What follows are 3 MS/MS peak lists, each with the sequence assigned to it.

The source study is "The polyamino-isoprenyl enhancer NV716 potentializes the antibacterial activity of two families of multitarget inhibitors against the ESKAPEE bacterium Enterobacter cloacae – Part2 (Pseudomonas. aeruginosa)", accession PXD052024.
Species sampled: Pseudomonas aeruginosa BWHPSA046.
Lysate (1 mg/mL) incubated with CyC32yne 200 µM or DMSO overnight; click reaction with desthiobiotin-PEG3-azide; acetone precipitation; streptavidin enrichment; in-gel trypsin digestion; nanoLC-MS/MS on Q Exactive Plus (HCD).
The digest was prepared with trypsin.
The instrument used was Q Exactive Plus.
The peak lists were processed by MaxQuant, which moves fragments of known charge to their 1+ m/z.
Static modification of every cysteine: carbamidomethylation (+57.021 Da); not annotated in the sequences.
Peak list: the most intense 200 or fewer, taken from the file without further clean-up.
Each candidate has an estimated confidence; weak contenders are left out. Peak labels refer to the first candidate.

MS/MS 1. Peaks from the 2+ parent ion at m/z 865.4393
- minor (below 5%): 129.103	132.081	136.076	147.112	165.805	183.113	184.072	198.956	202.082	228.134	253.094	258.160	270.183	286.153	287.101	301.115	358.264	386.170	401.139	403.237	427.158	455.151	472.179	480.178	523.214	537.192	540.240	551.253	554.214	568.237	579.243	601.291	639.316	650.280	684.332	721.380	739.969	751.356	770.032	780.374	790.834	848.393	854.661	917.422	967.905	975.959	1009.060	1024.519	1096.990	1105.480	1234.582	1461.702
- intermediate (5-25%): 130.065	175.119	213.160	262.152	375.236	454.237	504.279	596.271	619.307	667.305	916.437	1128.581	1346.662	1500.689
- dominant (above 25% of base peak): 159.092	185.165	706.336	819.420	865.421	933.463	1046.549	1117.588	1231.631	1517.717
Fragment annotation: y1 = 175.119 | y2 = 262.152 | y3 = 375.236 | y4 = 504.279 | y5 = 619.307 | y6 = 706.336 | y7 = 819.420 | y8 = 933.463 | y9 = 1046.549 | y10 = 1117.588 | y11 = 1231.631 | y12 = 1346.662 | y14 = 1517.717 | b2 = 213.160 | b3 = 270.183 | b7 = 684.332 | y5-H2O = 601.291 | y8-NH3 = 916.437 | y14-NH3 = 1500.689 | b6-NH3 = 596.271 | b7-NH3 = 667.305 | a2 = 185.165 | int. LN = 228.134 | int. GND = 287.101 | int. DNA = 301.115 | int. VGND = 386.170 | int. GNDN = 401.139
Proposed peptides:
1. LVGNDNALNISDEISR: 99%
Precursor mass error: -0.1 ppm
Intensity explained: 72%
Cleavages seen: 14 of 15
Source protein: Acetyl-coenzyme A carboxylase carboxyl transferase subunit alpha (accA, Q9HXZ2)
Protein positions: 24-39
Stretches of unproven order: L1-V2

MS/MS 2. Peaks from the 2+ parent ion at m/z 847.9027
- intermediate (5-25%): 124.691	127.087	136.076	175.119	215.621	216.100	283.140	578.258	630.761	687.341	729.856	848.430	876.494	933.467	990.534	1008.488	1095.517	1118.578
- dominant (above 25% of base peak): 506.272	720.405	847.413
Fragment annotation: y1 = 175.119 | y4 = 506.272 | y6 = 720.405 | y8 = 876.494 | y9 = 990.534 | imm. Y = 136.076
Proposed peptides:
1. SSGDETQNGVTLPAYR: 90%
Precursor mass error: +0.1 ppm
Intensity explained: 52%
Cleavages seen: 5 of 15
Stretches of unproven order: S1-Q7, G9-V10, T11-L12, P13-Y15

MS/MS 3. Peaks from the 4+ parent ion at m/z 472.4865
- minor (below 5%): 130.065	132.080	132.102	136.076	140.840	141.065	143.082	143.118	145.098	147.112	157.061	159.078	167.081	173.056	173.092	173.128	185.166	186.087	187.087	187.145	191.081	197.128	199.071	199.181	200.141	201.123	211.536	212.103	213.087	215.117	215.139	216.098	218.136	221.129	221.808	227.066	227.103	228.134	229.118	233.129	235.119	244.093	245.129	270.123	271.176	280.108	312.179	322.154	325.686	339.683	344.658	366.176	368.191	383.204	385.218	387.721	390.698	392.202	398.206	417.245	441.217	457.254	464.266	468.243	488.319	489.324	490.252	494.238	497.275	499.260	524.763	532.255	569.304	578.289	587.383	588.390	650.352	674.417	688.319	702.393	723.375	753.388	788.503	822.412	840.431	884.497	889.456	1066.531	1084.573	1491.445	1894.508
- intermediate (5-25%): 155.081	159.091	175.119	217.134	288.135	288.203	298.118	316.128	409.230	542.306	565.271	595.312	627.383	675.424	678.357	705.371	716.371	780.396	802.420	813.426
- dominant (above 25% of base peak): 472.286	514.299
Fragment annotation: y1 = 175.119 | y2 = 312.179 | y3 = 409.230 | y4 = 595.312 | y5 = 723.375 | y6 = 780.396 | y6²⁺ = 390.698 | y7²⁺ = 441.217 | b2 = 229.118 | b3 = 366.176 | b4 = 494.238 | b5 = 565.271 | b6 = 678.357 | b6²⁺ = 339.683 | y3-NH3 = 392.202 | y4-NH3 = 578.289 | y9-H2O²⁺ = 532.255 | a2 = 201.123 | imm. W = 159.091
Proposed peptides:
1. DLHQALQEATGQWPHR: 99%
Precursor mass error: -0.8 ppm
Intensity explained: 22%
Cleavages seen: 12 of 15
Stretches of unproven order: D1-L2, Q7-A9